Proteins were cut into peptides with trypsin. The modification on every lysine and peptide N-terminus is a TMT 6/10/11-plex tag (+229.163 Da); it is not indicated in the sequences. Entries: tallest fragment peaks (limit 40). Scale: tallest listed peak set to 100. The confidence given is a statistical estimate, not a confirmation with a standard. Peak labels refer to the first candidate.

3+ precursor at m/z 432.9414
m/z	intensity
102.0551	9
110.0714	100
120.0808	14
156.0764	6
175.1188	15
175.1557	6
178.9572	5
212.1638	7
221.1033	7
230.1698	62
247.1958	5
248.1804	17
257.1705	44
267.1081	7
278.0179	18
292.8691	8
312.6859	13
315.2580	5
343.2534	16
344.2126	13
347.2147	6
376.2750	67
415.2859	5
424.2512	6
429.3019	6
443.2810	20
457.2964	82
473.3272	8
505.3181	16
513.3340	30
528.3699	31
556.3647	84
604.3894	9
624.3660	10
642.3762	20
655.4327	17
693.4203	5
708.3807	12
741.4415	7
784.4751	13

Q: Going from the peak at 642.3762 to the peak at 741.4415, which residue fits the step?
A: The distance between the peaks is 99.0653, which fits the residue mass of valine (V), 99.0684.

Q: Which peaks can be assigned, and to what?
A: y1 +K 376.28, y2 +H 513.33, y2 2+ 257.17, y3 +E 642.38, y4 +V 741.44, b1 +L 343.25, b2 +N 457.30, b3 +V 556.36, b4 +V 655.43, b5 +E 784.48, y3-H2O 624.37, y3-H2O 2+ 312.69, a1 315.26, a2 429.30, a3 528.37, internal-EH 267.11, imm. E 102.06, imm. H 110.07, tag ion 230.17

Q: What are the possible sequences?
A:
* LNVVEHK (high, 99%)

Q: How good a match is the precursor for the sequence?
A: Since the calculated m/z is 432.9395, the error works out to +4.4 ppm.

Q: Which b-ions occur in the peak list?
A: b1, b2, b3, b4 and b5.

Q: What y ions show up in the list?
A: y1, y2, y3 and y4.